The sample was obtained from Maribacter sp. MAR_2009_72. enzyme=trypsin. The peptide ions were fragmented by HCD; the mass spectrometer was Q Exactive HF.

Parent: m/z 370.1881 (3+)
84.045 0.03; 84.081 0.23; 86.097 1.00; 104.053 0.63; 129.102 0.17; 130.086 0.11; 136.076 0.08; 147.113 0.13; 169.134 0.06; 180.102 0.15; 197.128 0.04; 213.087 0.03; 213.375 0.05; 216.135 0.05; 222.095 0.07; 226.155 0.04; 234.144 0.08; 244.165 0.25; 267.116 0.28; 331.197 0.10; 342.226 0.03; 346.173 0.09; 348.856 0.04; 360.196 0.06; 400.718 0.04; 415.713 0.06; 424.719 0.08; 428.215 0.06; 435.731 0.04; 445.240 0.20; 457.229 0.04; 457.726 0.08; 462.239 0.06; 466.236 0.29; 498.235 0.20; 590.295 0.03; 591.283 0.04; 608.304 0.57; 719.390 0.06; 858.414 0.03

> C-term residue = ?
K, that is, lysine.

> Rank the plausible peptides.
IM(+15.99)ETRPMSK [0.99]

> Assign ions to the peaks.
84.05 (Imm-E-H2O) | 84.08 (Imm-K-NH3) | 86.10 (Imm-L/I) | 104.05 (Imm-M) | 129.10 (y1-H2O) | 130.09 (y1-NH3) | 147.11 (y1) | 197.13 (b2-CH4SO) | 216.14 (y2-H2O) | 234.14 (y2) | 348.86 (parent-CH4SO+++) | 360.20 (y6++) | 415.71 (y7-H2O++) | 424.72 (y7++) | 462.24 (y4) | 466.24 (y8-CH4SO++) | 498.24 (y8++) | 719.39 (y6)

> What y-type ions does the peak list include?
y1, y2, y4, y6, y7 and y8.